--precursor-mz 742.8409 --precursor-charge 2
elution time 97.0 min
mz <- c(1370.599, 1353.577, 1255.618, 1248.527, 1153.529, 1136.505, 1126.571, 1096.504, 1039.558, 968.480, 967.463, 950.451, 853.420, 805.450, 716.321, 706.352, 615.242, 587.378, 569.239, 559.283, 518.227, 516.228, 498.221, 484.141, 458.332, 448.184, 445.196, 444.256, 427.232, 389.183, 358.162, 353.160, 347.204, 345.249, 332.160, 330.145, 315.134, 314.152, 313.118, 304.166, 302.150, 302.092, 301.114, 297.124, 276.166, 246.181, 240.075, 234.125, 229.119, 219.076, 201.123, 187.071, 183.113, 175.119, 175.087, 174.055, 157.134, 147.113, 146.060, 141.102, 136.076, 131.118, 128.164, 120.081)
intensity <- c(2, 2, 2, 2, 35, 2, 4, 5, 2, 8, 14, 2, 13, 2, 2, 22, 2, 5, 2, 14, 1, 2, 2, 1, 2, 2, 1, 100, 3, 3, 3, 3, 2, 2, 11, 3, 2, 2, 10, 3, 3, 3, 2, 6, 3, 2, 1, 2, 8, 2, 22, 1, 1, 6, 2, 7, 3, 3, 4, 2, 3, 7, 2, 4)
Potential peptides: {"LW[Dioxidation]GENFFDPATR": "very likely"}
Modifications: dioxidation on W2; Theoretical neutral mass: 1483.6732 Da; Share of listed intensity explained: 63%; Bond coverage: 10 of 11; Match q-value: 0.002; Species: Arabidopsis thaliana; Observed mass: 1483.667 Da; Order not shown by the fragments: L1-W2
Peak annotations: y4 at 444.26 | y10 at 1153.53 | y6 at 706.35 | y8 at 967.46 | y5 at 559.28 | y7 at 853.42 | b2 at 332.16 | y1 at 175.12 | y9 at 1096.50 | imm F at 120.08 | a2 at 304.17 | y2 at 276.17 | y4-NH3 at 427.23 | b3 at 389.18 | y10-NH3 at 1136.51 | int. GEN at 301.11 | y11-H2O at 1353.58 | b5-NH3 at 615.24 | y3 at 347.20 | b2-H2O at 314.15 | int. GENF at 448.18 | int. GE at 187.07 | b4 at 518.23

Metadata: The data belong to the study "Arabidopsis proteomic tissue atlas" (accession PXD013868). The sample was sourced from Arabidopsis thaliana. The sample: strain: Columbia-0; genotype: wild type. Proteins were cut into peptides with trypsin. Instrument = Q Exactive HF; fragmentation = HCD.